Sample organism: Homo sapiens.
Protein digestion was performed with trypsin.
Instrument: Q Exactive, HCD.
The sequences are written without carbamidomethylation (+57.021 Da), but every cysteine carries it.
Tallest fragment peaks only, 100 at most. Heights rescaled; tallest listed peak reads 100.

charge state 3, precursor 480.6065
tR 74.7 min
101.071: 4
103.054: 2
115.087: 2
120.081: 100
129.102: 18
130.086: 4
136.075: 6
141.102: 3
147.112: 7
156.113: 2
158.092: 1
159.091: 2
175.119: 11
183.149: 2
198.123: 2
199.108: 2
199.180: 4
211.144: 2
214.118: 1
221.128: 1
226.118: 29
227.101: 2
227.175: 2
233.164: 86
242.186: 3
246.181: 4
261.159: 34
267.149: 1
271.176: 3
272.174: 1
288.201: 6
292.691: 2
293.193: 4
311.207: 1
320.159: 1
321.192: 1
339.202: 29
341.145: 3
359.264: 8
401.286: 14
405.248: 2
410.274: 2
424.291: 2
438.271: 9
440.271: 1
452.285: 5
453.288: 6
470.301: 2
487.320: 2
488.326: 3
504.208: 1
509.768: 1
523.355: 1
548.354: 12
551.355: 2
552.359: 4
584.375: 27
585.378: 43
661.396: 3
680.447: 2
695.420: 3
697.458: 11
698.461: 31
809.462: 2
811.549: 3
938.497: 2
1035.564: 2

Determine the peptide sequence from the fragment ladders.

A neutral mass of 1438.798 Da follows from the precursor at m/z 480.6065 with charge 3+.

Start at 19.018 (water plus a proton) and follow the y series from the C-terminus:
y1 175.119: +156.101 = R
y2 288.201: +113.082 = L/I
y3 401.286: +113.085 = L/I
y4 548.354: +147.068 = F
y5 695.420: +147.066 = F
y6 809.462: +114.042 = N
y7 938.497: +129.035 = E
y8 1035.564: +97.067 = P
From the last y ion to the whole peptide (MH+): 404.24 = a gap that this step does not resolve

b ladder, starting at 1.007 for a proton, read from the N-terminus:
b2 242.186: +241.179 = a gap that could be K + L/I
b3 405.248: +163.062 = Y

These steps get as far as [241.179]YPENFFLLR, leaving the gaps open. Mass does not tell L from I, so L stands for either.

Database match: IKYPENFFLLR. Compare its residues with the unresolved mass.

241.179: IK, 241.179 by calculation
Its calculated mass is 1438.797 Da, and the precursor gives 1438.798.

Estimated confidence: 99%
Peak assignments: 120.081 -> immonium F, 136.075 -> immonium Y, 158.092 -> y1-NH3, 175.119 -> y1, 242.186 -> b2, 271.176 -> y2-NH3, 288.201 -> y2, 341.145 -> int. PEN, 401.286 -> y3, 405.248 -> b3, 504.208 -> int. YPEN, 509.768 -> y8-NH3++, 548.354 -> y4, 695.420 -> y5, 809.462 -> y6, 938.497 -> y7, 1035.564 -> y8
Apparently also in the isolation window: FIIPQIVK/2 at m/z 479.31, with 147.112 -> y1, 246.181 -> y2, 261.159 -> b2, 359.264 -> y3, 487.320 -> y4, 584.375 -> y5, 697.458 -> y6